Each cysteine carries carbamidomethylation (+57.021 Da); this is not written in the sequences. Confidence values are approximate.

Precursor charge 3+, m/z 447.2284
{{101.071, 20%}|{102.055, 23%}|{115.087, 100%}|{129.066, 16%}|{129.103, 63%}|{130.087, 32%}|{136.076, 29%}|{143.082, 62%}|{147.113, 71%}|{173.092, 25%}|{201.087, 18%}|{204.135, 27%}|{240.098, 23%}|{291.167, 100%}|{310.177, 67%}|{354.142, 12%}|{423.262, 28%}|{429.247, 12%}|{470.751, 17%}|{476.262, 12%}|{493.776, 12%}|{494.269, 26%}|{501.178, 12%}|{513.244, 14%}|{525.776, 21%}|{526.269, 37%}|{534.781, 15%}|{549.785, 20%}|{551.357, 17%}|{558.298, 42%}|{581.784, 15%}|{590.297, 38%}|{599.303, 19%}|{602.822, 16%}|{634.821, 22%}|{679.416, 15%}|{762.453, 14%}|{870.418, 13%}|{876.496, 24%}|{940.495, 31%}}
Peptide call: AAEQNM[+15.9949]QKLYK
Match probability: 99%
Modified residues: oxidation on M6
Chemical formula: C57H94N16O19S
Monoisotopic mass: 1338.6602 Da
Cleavages seen: 9 of 10
Neutral mass: 1338.663 Da
Order not fixed by the main ion series: N5-M6
Assigned peaks:
  115.087 a(2)
  147.113 y(1)
  310.177 y(2)
  129.103 y(1)-H2O
  143.082 b(2)
  590.297 y(9)-H2O^2+
  526.269 y(8)-NH3^2+
  130.087 y(1)-NH3
  940.495 y(7)
  136.076 immonium Y
  423.262 y(3)
  173.092 AE-CO internal
  876.496 y(7)-CH4SO
  102.055 immonium E
  634.821 y(10)^2+
  101.071 immonium Q
  599.303 y(9)^2+
  201.087 AE internal
  551.357 y(4)
  470.751 y(7)^2+
  602.822 y(10)-CH4SO^2+
  534.781 y(8)^2+
  679.416 y(5)
  762.453 y(6)-CH4SO

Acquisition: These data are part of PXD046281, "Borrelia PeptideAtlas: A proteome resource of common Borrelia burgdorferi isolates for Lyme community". Source organism: Borreliella burgdorferi. Experimental condition: run type: fraction series; strain: B31-5A4; extract: total proteome, high pH reversed-phase fractionation; fraction: fraction 5.